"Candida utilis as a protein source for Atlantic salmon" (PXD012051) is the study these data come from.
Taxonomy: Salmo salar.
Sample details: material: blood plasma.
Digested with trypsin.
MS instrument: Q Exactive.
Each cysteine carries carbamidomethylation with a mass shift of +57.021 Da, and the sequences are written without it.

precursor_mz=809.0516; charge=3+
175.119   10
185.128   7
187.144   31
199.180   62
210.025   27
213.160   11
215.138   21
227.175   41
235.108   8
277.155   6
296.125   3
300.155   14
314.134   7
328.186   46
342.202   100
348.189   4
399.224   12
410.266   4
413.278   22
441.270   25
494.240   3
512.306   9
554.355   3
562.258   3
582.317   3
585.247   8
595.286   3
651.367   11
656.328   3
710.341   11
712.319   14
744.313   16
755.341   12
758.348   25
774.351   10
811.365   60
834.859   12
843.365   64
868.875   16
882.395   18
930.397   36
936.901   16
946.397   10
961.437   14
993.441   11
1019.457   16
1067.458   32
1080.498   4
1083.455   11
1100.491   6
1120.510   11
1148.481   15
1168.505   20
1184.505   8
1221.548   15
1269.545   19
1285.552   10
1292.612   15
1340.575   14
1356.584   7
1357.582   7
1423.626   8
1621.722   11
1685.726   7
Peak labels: 175.119: y1 | 494.240: y4 | 595.286: y5 | 758.348: y6 | 930.397: y8 | 1067.458: y9 | 1168.505: y10 | 1269.545: y11 | 744.313: y13²⁺ | 1685.726: y15 | 843.365: y15²⁺ | 227.175: b2 | 342.202: b3 | 441.270: b4 | 554.355: b5 | 1423.626: y13-CH4SO | 712.319: y13-CH4SO²⁺ | 1621.722: y15-CH4SO | 811.365: y15-CH4SO²⁺ | 834.859: y15-NH3²⁺ | 199.180: a2 | 413.278: a4 | 185.128: internal-LA | 213.160: internal-VL | 296.125: internal-DPT-H2O | 300.155: internal-LAD | 314.134: internal-DPT | 328.186: internal-LDV | 399.224: internal-DVLA
Best match: ILDVLADPTM[Oxidation]ATTHGDYTTMSR
Estimated probability: 0.99
Alternatives: none in contention
Mods: oxidation on M10; Molecular formula: C102H165N27O37S2; Error: +1.2 ppm; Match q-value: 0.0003; Protein: Apolipoprotein B-100 (LOC106571178, A0A1S3M854); Taxon: Salmo salar; Neutral mass: 2424.133 Da; Order not fixed by the main ion series: A6-D7, P8-T9, M10-A11, G15-D16, T19-S21